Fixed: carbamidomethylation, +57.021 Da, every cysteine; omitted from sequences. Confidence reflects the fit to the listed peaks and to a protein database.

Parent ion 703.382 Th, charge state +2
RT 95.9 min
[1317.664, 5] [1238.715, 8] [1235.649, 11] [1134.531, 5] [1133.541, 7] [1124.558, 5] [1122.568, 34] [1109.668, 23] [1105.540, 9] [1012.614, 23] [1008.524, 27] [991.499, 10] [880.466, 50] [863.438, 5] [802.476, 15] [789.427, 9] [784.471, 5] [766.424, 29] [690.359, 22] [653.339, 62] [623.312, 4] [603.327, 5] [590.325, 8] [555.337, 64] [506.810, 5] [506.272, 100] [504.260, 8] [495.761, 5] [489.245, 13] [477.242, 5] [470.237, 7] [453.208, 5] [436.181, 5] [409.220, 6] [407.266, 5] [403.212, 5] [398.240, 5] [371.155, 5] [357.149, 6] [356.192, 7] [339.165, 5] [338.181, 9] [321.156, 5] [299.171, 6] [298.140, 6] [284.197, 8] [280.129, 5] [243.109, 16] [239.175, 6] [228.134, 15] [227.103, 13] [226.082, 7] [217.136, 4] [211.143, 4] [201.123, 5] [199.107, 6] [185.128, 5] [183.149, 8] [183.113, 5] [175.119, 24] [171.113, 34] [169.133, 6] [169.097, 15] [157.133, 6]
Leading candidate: VALNQNLFPAYR
Estimated confidence: very strong, 99%
Mods: none; Formula: C65H100N18O17; Monoisotopic mass: 1404.7514 Da; Intensity explained: 61%; Backbone bonds with an ion: 10 of 11; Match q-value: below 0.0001; Protein's organism: Ruegeria pomeroyi
Labelled peaks:
506.272,y4
653.339,y5
880.466,y7
171.113,b2
1122.568,y9
766.424,y6
1008.524,y8
175.119,y1
243.109,int. NQ
169.097,int. PA
228.134,int. LN
489.245,y4-NH3
1235.649,y10
991.499,y8-NH3
1105.540,y9-NH3
338.181,y2
284.197,b3
356.192,int. LNQ
470.237,int. LNQN
409.220,y3
157.133,int. AL-CO
299.171,int. ALN
357.149,int. NQN
398.240,b4
863.438,y7-NH3
185.128,int. AL
321.156,y2-NH3
623.312,b6-NH3
Likely interfering peptide: TAPGTDAAANLDGYVSVTPMR [z=3] - y3 403.212, y4 504.260, y5 603.327, y6 690.359, y7 789.427

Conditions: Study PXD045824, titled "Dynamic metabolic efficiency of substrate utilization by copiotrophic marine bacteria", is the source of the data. Species in the dataset: Alteromonas macleodii and Ruegeria pomeroyi DSS-3. Recorded for this sample: strain: DSS-3; material: cells; medium: acetate. Enzyme used for proteolysis: trypsin. For these measurements the instrument was Orbitrap Fusion.